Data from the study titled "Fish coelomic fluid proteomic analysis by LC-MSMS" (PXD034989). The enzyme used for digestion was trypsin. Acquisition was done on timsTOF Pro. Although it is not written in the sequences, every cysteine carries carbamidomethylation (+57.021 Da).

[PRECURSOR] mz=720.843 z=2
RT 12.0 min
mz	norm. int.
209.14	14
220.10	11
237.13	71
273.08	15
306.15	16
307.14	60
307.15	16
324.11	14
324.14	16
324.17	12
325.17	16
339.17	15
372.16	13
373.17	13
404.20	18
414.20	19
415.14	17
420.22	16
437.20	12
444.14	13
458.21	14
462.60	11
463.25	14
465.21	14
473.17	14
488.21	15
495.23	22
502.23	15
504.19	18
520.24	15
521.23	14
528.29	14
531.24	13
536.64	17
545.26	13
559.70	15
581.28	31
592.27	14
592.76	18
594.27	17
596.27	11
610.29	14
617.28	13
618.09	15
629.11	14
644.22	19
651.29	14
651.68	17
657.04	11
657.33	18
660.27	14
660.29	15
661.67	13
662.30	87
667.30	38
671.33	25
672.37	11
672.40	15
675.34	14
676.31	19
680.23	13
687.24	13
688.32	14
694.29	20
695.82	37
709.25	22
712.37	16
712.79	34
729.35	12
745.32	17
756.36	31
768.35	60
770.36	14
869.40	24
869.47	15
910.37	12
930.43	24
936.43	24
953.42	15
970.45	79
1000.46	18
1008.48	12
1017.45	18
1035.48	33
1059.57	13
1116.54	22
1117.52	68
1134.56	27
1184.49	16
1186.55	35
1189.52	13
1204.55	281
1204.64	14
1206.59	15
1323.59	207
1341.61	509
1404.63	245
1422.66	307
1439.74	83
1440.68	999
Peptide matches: {"VHSFTTTSSSVCK": "99%"}
Molecular formula: C60H97N17O22S | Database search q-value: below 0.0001
Fragment annotation:
* 209.14 = a2
* 237.13 = b2
* 306.15 = b3-H2O
* 307.15 = y2
* 324.17 = b3
* 372.16 = int HSF
* 437.20 = int SFTT
* 594.27 = y11-NH3++
* 662.30 = y12-H2O++
* 667.30 = y6
* 756.36 = b7-H2O
* 768.35 = y7
* 869.40 = y8
* 930.43 = b9-H2O
* 953.42 = y9-NH3
* 970.45 = y9
* 1017.45 = b10-H2O
* 1035.48 = b10
* 1116.54 = b11-H2O
* 1117.52 = y10
* 1134.56 = b11
* 1186.55 = y11-H2O
* 1204.55 = y11
* 1323.59 = y12-H2O
* 1341.61 = y12
* 1440.68 = p